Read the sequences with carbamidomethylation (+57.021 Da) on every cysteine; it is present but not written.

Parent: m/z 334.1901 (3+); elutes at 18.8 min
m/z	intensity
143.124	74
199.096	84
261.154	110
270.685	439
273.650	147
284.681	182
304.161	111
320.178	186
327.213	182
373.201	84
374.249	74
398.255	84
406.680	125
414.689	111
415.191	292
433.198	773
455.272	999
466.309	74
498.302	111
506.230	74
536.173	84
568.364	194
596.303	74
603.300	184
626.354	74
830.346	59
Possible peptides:
#1 GRLAGIEER, very strong, 99%
Mods: none | Elemental formula: C41H73N15O14 | Monoisotopic mass: 999.5461 Da | Error: +2.3 ppm | Backbone bonds with an ion: 5 of 8 | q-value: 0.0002 | Observed mass: 999.548 Da | Residues the ladder does not order: G1-L3, E8-R9
Explained peaks: 273.650: y4^2+ | 284.681: b6^2+ | 304.161: y2 | 327.213: b3 | 398.255: b4 | 415.191: y3-18 | 433.198: y3 | 455.272: b5 | 568.364: b6 | 603.300: y5

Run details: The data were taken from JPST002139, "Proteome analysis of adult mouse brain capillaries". Sample source (organism): Mus musculus. Conditions of this sample: time: adult. Proteolytic enzyme: trypsin. Analysis was carried out on TripleTOF 5600.